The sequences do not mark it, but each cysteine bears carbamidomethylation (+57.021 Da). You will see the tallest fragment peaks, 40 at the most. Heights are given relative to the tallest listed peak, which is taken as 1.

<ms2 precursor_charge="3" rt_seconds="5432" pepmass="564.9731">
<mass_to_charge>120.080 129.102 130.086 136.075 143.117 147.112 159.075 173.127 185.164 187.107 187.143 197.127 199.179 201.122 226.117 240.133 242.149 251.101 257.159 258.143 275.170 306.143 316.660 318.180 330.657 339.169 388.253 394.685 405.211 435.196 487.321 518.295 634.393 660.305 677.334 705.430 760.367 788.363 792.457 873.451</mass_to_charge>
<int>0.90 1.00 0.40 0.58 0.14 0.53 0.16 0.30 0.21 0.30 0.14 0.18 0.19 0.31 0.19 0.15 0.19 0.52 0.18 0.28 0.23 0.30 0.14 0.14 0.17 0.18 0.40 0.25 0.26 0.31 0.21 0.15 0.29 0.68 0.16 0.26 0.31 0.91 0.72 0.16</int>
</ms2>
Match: DYRPQQISAFVLQK
Chance of being right: 99%
Next best: nothing close
Theoretical neutral mass: 1691.8995 Da; Mass error: -1.2 ppm; Bonds covered: 10 of 13; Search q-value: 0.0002; Precursor neutral mass: 1691.897 Da; Stretches of unproven order: D1-R3, P4-Q5
Labelled peaks: 147.112 [y(1) +K], 275.170 [y(2) +Q], 388.253 [y(3) +L], 487.321 [y(4) +V], 634.393 [y(5) +F], 705.430 [y(6) +A], 792.457 [y(7) +S], 435.196 [b(3) +DYR], 660.305 [b(5) +PQ], 330.657 [b(5) 2+], 788.363 [b(6) +Q], 394.685 [b(6) 2+], 129.102 [y(1)-H2O], 130.086 [y(1)-NH3], 257.159 [y(2)-H2O], 258.143 [y(2)-NH3], 251.101 [a(2)], 760.367 [a(6)], 159.075 [internal SA], 173.127 [internal IS-CO], 201.122 [internal IS], 226.117 [internal PQ], 242.149 [internal QI], 306.143 [internal SAF], 318.180 [internal AFV], 405.211 [internal SAFV], 120.080 [imm. F], 136.075 [imm. Y]

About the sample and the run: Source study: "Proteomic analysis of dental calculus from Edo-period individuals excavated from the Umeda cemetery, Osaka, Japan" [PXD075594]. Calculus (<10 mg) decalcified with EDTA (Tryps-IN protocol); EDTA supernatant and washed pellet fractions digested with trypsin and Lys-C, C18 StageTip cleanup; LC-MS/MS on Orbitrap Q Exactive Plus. Sample conditions: organism: Homo sapiens; material: dental calculus (archaeological). Protease: trypsin. MS instrument: Q Exactive Plus | fragmentation: HCD.